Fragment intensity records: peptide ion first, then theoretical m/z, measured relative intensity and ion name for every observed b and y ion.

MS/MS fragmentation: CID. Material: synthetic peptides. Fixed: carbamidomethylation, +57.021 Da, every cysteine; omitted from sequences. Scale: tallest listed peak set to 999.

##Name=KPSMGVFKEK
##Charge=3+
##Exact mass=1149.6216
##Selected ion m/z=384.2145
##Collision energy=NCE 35
#M/Z	rel_int	annotation
113.581	1	b2++
147.113	47	y1+
157.097	8	b3++
202.629	4	y3++
222.617	3	b4++
226.155	19	b2+
251.128	3	b5++
276.155	180	y2+
276.163	180	y4++
300.662	4	b6++
313.187	2	b3+
325.697	24	y5++
354.208	26	y6++
374.197	5	b7++
404.250	54	y3+
419.728	10	y7++
444.228	17	b4+
463.244	87	y8++
501.249	106	b5+
502.765	130	b9++
511.771	999	y9++
551.319	233	y4+
600.317	49	b6+
650.387	11	y5+
707.409	39	y6+
747.386	16	b7+
838.449	21	y7+
875.481	1	b8+
925.481	10	y8+
//

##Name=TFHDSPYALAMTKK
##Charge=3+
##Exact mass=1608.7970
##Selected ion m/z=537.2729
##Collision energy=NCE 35
#M/Z	rel_int	annotation
249.123	52	b2+
251.108	7	b4++
254.152	9	y4++
275.208	7	y2+
289.670	63	y5++
343.151	36	b6++
346.212	80	y6++
376.255	48	y3+
381.731	51	y7++
386.182	53	b3+
424.682	49	b7++
460.201	132	b8++
463.262	34	y8++
501.209	60	b4+
507.296	214	y4+
511.789	152	y9++
516.743	165	b9++
552.261	32	b10++
555.305	41	y10++
578.333	254	y5+
588.241	26	b5+
612.818	177	y11++
617.782	27	b11++
681.348	999	y12++
685.294	25	b6+
691.417	126	y6+
732.353	32	b13++
754.882	21	y13++
762.454	78	y7+
848.357	43	b7+
919.394	108	b8+
925.518	11	y8+
1022.570	5	y9+
1032.479	25	b9+
1103.516	9	b10+
1109.602	14	y10+
1224.629	2	y11+
1234.556	4	b11+
1335.604	2	b12+
//

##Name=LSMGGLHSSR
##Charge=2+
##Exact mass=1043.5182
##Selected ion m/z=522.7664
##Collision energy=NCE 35
#M/Z	rel_int	annotation
175.119	33	y1+
201.123	55	b2+
262.151	53	y2+
300.167	8	y5++
328.677	27	y6++
332.164	13	b3+
349.183	233	y3+
357.188	162	y7++
389.185	21	b4+
392.195	8	b8++
422.708	999	y8++
446.207	29	b5+
466.224	656	y9++
486.242	357	y4+
559.291	27	b6+
599.326	85	y5+
656.347	161	y6+
696.350	160	b7+
713.369	472	y7+
783.382	43	b8+
844.409	248	y8+
870.414	28	b9+
931.441	57	y9+
//

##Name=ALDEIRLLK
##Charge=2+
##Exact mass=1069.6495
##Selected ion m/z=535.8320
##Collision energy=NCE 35
#M/Z	rel_int	annotation
185.128	174	b2+
260.197	75	y2+
265.195	2	y4++
300.155	166	b3+
321.737	53	y5++
349.695	49	b6++
373.281	85	y3+
386.258	415	y6++
406.237	56	b7++
429.198	118	b4+
443.771	731	y7++
462.779	22	b8++
500.314	487	y8++
529.382	222	y4+
542.282	8	b5+
642.466	439	y5+
698.383	209	b6+
771.509	318	y6+
811.467	384	b7+
886.536	999	y7+
924.551	825	b8+
999.620	13	y8+
//

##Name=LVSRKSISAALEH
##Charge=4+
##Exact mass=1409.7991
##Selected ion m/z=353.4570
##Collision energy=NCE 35
#M/Z	rel_int	annotation
143.063	9	y2++
156.077	165	y1+
195.467	4	b5+++
199.605	135	y3++
213.160	122	b2+
224.478	1	b6+++
228.650	7	b4++
235.124	221	y4++
262.173	3	b7+++
270.642	42	y5++
285.119	194	y2+
291.184	37	b8+++
292.698	4	b5++
314.158	13	y6++
314.863	178	b9+++
319.178	2	y9+++
336.214	22	b6++
338.542	512	b10+++
370.701	11	y7++
376.236	27	b11+++
392.756	31	b7++
398.203	788	y3+
400.223	357	y11+++
414.217	18	y8++
419.250	15	b12+++
433.246	248	y12+++
436.272	57	b8++
456.293	10	b4+
469.241	220	y4+
471.790	999	b9++
478.264	2	y9++
507.309	334	b10++
540.278	28	y5+
556.315	1	y10++
563.851	13	b11++
584.388	4	b5+
627.310	3	y6+
628.372	2	b12++
649.365	1	y12++
671.420	2	b6+
740.394	1	y7+
784.504	3	b7+
//

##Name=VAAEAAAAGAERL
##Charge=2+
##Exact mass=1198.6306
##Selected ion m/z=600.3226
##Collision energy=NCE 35
#M/Z	rel_int	annotation
171.113	6	b2+
242.150	27	b3+
288.203	52	y2+
344.193	18	y7++
371.193	45	b4+
415.230	29	y9++
417.246	92	y3+
442.230	73	b5+
479.751	11	y10++
488.283	125	y4+
513.267	152	b6+
515.270	73	y11++
534.775	999	b12++
545.304	621	y5+
584.304	188	b7+
616.341	321	y6+
655.341	365	b8+
687.378	257	y7+
712.362	107	b9+
758.416	189	y8+
783.400	88	b10+
829.453	104	y9+
912.442	71	b11+
958.495	40	y10+
1029.532	45	y11+
1068.543	19	b12+
1100.569	3	y12+
//

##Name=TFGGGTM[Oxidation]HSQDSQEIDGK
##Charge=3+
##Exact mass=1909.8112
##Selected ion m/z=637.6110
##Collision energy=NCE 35
#M/Z	rel_int	annotation
204.134	6	y2+
249.123	70	b2+
281.148	1	y5++
306.145	9	b3+
319.161	5	y3+
345.177	2	y6++
363.166	4	b4+
403.169	1	b8++
420.188	2	b5+
432.245	5	y4+
446.206	2	y8++
446.685	2	b9++
510.714	4	b10++
521.235	2	b6+
553.752	27	y10++
561.288	6	y5+
568.227	8	b11++
668.271	1	b7+
675.773	4	b13++
689.346	4	y6+
695.799	9	y12++
740.294	5	b14++
746.323	8	y13++
774.833	22	y14++
776.378	18	y7+
796.836	3	b15++
803.344	49	y15++
805.330	3	b8+
831.855	999	y16++
854.349	18	b16++
882.860	1	b17++
891.405	8	y8+
892.362	4	b9+
905.389	14	y17++
1019.464	2	y9+
1020.420	2	b10+
1106.496	2	y10+
1135.447	1	b11+
1243.555	1	y11+
//

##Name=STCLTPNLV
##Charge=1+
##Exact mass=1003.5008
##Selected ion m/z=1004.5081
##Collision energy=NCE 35
#M/Z	rel_int	annotation
345.213	8	y3+
349.118	1	b3+
442.266	999	y4+
462.202	7	b4+
543.314	198	y5+
563.249	157	b5+
656.398	52	y6+
660.302	15	b6+
774.345	48	b7+
816.428	116	y7+
887.429	709	b8+
917.476	11	y8+
//

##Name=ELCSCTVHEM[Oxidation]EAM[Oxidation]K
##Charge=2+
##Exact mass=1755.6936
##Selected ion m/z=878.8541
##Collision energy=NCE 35
#M/Z	rel_int	annotation
294.148	53	y2+
365.185	265	y3+
403.165	146	b3+
454.186	43	y7++
490.197	26	b4+
494.205	58	b8++
494.228	58	y4+
554.244	4	y9++
632.244	123	b10++
634.259	95	y10++
641.263	264	y5+
650.227	49	b5+
677.775	197	y11++
732.284	49	b12++
751.275	153	b6+
757.791	718	y12++
770.306	507	y6+
805.801	437	b13++
850.343	207	b7+
907.365	999	y7+
987.402	589	b8+
1006.433	241	y8+
1107.481	203	y9+
1116.445	279	b9+
1263.480	193	b10+
1267.512	128	y10+
1354.544	245	y11+
1392.523	259	b11+
1463.560	228	b12+
1514.574	49	y12+
1610.595	114	b13+
//

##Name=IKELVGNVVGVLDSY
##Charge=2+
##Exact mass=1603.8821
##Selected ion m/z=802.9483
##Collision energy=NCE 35
#M/Z	rel_int	annotation
242.186	10	b2+
269.113	98	y2+
371.229	38	b3+
377.727	1	b7++
384.140	65	y3+
427.261	6	b8++
476.795	2	b9++
484.313	92	b4+
497.224	209	y4+
505.306	7	b10++
554.840	55	b11++
583.381	310	b5+
596.293	36	y5+
611.382	22	b12++
640.403	46	b6+
653.314	326	y6+
668.895	182	b13++
712.411	160	b14++
746.406	6	y14++
752.383	354	y7+
754.446	127	b7+
851.451	96	y8+
853.514	314	b8+
952.583	701	b9+
965.494	28	y9+
1009.604	79	b10+
1022.515	329	y10+
1108.672	999	b11+
1121.584	125	y11+
1221.757	310	b12+
1234.668	27	y12+
1336.783	111	b13+
1363.710	63	y13+
1423.816	6	b14+
1491.805	1	y14+
//

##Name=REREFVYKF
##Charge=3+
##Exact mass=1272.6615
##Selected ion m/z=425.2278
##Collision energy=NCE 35
#M/Z	rel_int	annotation
147.594	1	y2++
166.086	185	y1+
221.630	10	b3++
229.126	3	y3++
286.151	42	b2+
294.181	18	y2+
352.194	12	y5++
359.685	17	b5++
409.219	76	b6++
416.716	147	y6++
442.252	41	b3+
457.245	13	y3+
490.751	258	b7++
494.766	7	y7++
554.799	999	b8++
556.313	93	y4+
559.287	4	y8++
571.295	6	b4+
703.381	9	y5+
718.363	1	b5+
817.432	1	b6+
832.424	1	y6+
980.495	1	b7+
//

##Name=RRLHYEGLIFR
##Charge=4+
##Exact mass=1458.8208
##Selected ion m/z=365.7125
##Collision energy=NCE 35
#M/Z	rel_int	annotation
157.108	3	b2++
161.597	14	y2++
175.119	25	y1+
218.139	268	y3++
274.681	18	y4++
282.180	13	b4++
285.824	61	b6+++
303.192	21	y5++
304.831	64	b7+++
313.210	2	b2+
322.187	604	y2+
342.526	72	b8+++
380.221	23	b9+++
383.213	1	y9+++
426.294	3	b3+
428.233	37	b6++
429.244	8	b10+++
435.247	389	y10+++
435.271	389	y3+
456.744	588	b7++
513.286	999	b8++
548.355	11	y4+
563.352	4	b4+
569.828	71	b9++
574.317	30	y9++
605.377	14	y5+
643.362	1	b10++
734.420	2	y6+
//

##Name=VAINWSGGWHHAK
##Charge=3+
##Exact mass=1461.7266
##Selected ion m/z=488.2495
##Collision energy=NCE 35
#M/Z	rel_int	annotation
147.113	3	y1+
171.113	88	b2+
178.108	1	y3++
218.150	5	y2+
246.638	3	y4++
284.197	19	b3+
339.677	3	y5++
355.209	11	y3+
368.188	3	y6++
396.699	13	y7++
398.240	40	b4+
440.215	35	y8++
492.268	3	y4+
533.254	122	y9++
554.770	4	b10++
584.319	7	b5+
590.276	236	y10++
623.299	8	b11++
646.818	999	y11++
658.818	10	b12++
671.351	3	b6+
678.347	4	y5+
682.336	487	y12++
728.373	8	b7+
735.369	2	y6+
785.394	1	b8+
792.390	8	y7+
879.422	9	y8+
971.473	1	b9+
1065.501	2	y9+
1108.532	1	b10+
//